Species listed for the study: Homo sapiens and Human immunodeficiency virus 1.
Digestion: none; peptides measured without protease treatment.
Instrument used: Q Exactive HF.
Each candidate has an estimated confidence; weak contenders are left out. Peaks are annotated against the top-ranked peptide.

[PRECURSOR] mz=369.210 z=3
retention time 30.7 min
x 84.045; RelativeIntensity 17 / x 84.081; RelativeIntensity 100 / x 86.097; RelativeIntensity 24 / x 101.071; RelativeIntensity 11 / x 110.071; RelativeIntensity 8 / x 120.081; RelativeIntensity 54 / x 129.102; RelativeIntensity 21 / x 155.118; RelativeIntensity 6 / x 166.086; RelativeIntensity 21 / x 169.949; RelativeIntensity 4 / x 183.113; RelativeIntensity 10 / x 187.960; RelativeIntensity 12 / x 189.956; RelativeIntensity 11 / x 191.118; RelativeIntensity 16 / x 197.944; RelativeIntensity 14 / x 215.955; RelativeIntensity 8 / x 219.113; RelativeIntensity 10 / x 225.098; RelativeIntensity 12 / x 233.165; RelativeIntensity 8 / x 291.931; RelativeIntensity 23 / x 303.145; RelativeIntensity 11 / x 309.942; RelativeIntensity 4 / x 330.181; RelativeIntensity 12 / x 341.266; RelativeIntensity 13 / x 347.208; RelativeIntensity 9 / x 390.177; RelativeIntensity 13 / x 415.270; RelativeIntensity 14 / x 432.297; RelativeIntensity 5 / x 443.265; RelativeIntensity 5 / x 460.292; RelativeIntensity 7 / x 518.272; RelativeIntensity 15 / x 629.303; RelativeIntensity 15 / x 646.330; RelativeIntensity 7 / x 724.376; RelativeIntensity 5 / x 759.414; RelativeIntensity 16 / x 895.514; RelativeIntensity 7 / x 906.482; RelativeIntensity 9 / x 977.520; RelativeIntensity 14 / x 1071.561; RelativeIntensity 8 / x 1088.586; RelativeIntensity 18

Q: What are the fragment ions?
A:
* 166.086 = y1+
* 303.145 = y2+
* 390.177 = y3+
* 518.272 = y4+
* 646.330 = y5+
* 759.414 = y6+
* 906.482 = y7+
* 977.520 = y8+
* 347.208 = b3+
* 460.292 = b4+
* 629.303 = y5-NH3+
* 183.113 = b2-NH3+
* 330.181 = b3-NH3+
* 443.265 = b4-NH3+
* 432.297 = a4+
* 191.118 = internal AF-CO
* 219.113 = internal AF
* 225.098 = internal SH
* 84.045 = imm Q-NH3
* 84.081 = imm K-NH3
* 86.097 = imm L/I
* 101.071 = imm Q
* 110.071 = imm H
* 120.081 = imm F

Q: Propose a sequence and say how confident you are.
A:
  KAFIQKSHF, very strong

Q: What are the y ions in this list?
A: y1, y2, y3, y4, y5, y6, y7 and y8.